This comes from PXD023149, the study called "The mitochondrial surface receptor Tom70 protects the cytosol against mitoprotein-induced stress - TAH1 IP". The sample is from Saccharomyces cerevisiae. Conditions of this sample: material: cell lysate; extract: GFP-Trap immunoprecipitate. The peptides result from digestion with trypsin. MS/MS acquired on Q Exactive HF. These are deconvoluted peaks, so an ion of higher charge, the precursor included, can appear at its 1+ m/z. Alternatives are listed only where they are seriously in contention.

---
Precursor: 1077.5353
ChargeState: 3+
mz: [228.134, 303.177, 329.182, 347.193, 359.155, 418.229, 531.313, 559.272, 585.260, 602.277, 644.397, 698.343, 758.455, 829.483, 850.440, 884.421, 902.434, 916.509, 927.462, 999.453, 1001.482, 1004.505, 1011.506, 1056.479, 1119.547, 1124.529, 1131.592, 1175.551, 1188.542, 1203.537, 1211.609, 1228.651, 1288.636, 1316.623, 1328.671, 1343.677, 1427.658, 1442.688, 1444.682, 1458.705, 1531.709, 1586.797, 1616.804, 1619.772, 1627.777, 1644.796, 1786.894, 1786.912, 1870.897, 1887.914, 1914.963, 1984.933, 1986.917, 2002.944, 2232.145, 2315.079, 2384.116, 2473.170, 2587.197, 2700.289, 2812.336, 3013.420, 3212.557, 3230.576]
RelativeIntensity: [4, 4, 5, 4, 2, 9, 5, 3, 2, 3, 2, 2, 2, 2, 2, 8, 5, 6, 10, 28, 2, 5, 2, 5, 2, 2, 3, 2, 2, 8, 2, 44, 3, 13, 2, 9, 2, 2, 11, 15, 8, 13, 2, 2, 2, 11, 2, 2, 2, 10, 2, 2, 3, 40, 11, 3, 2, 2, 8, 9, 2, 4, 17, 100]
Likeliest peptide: EMKETGVINLEGESKVALVFGQMNEPPGAR (0.50); else EMKETGVINLEGESKVAVLFGQMNEPPGAR (0.10); else another sequence or form (0.40)
Measured neutral mass: 3229.584 Da
Matched peaks, taking the likeliest candidate:
* 3230.576 = p
* 1228.651 = y23++
* 999.453 = y9
* 2232.145 = b21
* 1203.537 = y11
* 1056.479 = y10
* 303.177 = y3
* 602.277 = y11++
* 1627.777 = b15-H2O